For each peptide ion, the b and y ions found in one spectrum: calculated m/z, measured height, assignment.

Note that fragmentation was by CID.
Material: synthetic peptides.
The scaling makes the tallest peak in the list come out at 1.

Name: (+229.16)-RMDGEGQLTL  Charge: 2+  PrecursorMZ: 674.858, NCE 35
233.150 [0.04] "y2"
346.234 [0.02] "y3"
386.271 [0.05] "b1"
409.705 [0.15] "b5^2"
438.216 [0.05] "b6^2"
474.292 [0.01] "y4"
502.245 [0.54] "b7^2"
517.312 [0.06] "b2"
531.314 [0.03] "y5"
558.787 [0.44] "b8^2"
609.311 [1.00] "b9^2"
632.339 [0.88] "b3"
660.356 [0.04] "y6"
689.360 [0.04] "b4"
717.378 [0.20] "y7"
818.403 [0.13] "b5"
832.405 [0.03] "y8"
875.424 [0.04] "b6"
1003.483 [0.15] "b7"
1116.567 [0.09] "b8"

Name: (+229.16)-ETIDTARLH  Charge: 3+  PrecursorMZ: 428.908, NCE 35
156.077 [0.16] "y1"
248.653 [0.11] "y4^2"
269.161 [0.04] "y2"
299.177 [1.00] "y5^2"
356.690 [0.26] "y6^2"
359.213 [0.09] "b1"
413.233 [0.26] "y7^2"
425.262 [0.07] "y3"
460.260 [0.46] "b2"
463.756 [0.02] "y8^2"
496.299 [0.21] "y4"
508.782 [0.15] "b7^2"
565.324 [0.86] "b8^2"
573.345 [0.28] "b3"
597.347 [0.26] "y5"
688.371 [0.45] "b4"
712.374 [0.24] "y6"
789.419 [0.02] "b5"

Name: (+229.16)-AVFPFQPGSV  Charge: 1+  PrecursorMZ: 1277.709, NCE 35
400.276 [0.09] "b2"
547.344 [0.34] "b3"
644.397 [0.02] "b4"
731.372 [0.10] "y7"
791.465 [0.16] "b5"
878.441 [0.14] "y8"
919.524 [1.00] "b6"
977.509 [0.02] "y9"
1016.577 [0.01] "b7"
1073.598 [0.05] "b8"
1160.630 [0.12] "b9"

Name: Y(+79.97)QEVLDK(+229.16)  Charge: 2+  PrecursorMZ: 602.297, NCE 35
352.231 [0.07] "y4^2"
372.096 [0.62] "b2"
376.276 [1.00] "y1"
416.753 [0.05] "y5^2"
480.782 [0.05] "y6^2"
491.303 [0.76] "y2"
501.138 [0.34] "b3"
703.455 [0.57] "y4"
713.291 [0.41] "b5"
828.318 [0.15] "b6"
832.498 [0.38] "y5"
960.556 [0.02] "y6"

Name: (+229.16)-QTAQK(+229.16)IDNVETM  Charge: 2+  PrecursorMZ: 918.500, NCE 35
358.229 [0.08] "b1"
459.276 [0.04] "b2"
530.314 [0.04] "b3"
564.861 [0.08] "b6^2"
622.374 [0.76] "b7^2"
653.847 [0.01] "y9^2"
658.372 [0.08] "b4"
679.396 [0.62] "b8^2"
728.930 [0.49] "b9^2"
793.451 [1.00] "b10^2"
821.371 [0.03] "y7"
843.975 [0.37] "b11^2"
1015.630 [0.06] "b5"
1128.714 [0.05] "b6"
1178.629 [0.04] "y8"
1243.741 [0.06] "b7"
1306.687 [0.02] "y9"
1357.784 [0.02] "b8"
1377.724 [0.02] "y10"
1456.852 [0.01] "b9"
1478.772 [0.05] "y11"

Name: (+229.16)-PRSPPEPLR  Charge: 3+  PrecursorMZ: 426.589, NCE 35
175.119 [0.22] "y1"
193.132 [0.01] "y3^2"
242.166 [0.60] "b2^2"
285.682 [0.48] "b3^2"
288.203 [0.03] "y2"
306.179 [0.03] "y5^2"
327.223 [0.02] "b1"
334.208 [0.03] "b4^2"
354.706 [0.26] "y6^2"
382.734 [0.12] "b5^2"
385.256 [0.56] "y3"
398.222 [0.08] "y7^2"
447.256 [1.00] "b6^2"
476.272 [0.04] "y8^2"
483.324 [0.04] "b2"
495.782 [0.43] "b7^2"
514.298 [0.07] "y4"
552.324 [0.67] "b8^2"
570.356 [0.03] "b3"
611.351 [0.24] "y5"
708.404 [0.36] "y6"
795.436 [0.07] "y7"
893.504 [0.03] "b6"

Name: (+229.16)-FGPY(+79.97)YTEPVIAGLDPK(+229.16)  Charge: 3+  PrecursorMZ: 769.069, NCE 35
376.276 [0.09] "y1"
377.239 [0.03] "b1"
471.795 [0.06] "y7^2"
473.328 [1.00] "y2"
569.855 [0.07] "y9^2"
588.355 [0.46] "y3"
634.377 [0.02] "y10^2"
701.440 [0.15] "y4"
758.461 [0.31] "y5"
774.343 [0.24] "b4"
829.498 [0.11] "y6"
937.406 [0.05] "b5"
942.582 [0.02] "y7"
1038.453 [0.04] "b6"
1138.703 [0.01] "y9"
1167.496 [0.40] "b7"
1363.617 [0.07] "b9"
1476.701 [0.05] "b10"